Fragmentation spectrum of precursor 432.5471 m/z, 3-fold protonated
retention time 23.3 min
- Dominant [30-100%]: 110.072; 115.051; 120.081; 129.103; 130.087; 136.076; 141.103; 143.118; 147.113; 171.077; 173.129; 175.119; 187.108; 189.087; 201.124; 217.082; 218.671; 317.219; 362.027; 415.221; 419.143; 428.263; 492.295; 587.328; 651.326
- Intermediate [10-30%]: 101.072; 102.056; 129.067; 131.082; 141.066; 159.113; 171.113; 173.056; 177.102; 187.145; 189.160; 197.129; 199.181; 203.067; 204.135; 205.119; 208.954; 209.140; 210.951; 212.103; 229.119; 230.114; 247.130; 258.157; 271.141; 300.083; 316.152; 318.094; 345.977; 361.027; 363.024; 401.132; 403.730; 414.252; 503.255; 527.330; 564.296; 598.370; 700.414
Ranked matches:
1. TDSDIISK[+114.0429]M[+15.9949]R (0.90)
PTMs: a diglycine remnant of ubiquitin on K8 and oxidation on M9 | Precursor error: +0.6 ppm | Explained intensity: 19% | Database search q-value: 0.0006 | Species: Homo sapiens | Measured neutral mass: 1294.619 Da | Residues whose order the peaks leave open: T1-D2, S3-D4, K8-M9
Fragment annotation: y1 at 175.12, a2 at 189.09, b2 at 217.08, y2-CH4SO at 258.16, b4-H2O at 401.13, b4 at 419.14, y3 at 564.30, y4-CH4SO at 587.33, y4 at 651.33, y5-CH4SO at 700.41

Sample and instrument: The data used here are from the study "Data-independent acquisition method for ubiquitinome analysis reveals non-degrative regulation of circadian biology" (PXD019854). The sample was prepared from Homo sapiens. Lysis in SDC buffer, reduction/alkylation, trypsin/LysC digestion; basic reversed-phase fractionation into 96 fractions concatenated into pools; K-ε-GG antibody diGly enrichment; nanoLC (50 cm C18) on Q Exactive HF-X, DDA Top12 HCD for library. Sample conditions: strain: U2OS; material: cells; treatment: MG132 (proteasome inhibitor); dose: 10 µM; time: 4 h; medium: DMEM with 10% fetal bovine serum; extract: diGly (K-ε-GG) antibody enrichment; fraction: pool P1. Enzyme: trypsin. These are HCD spectra.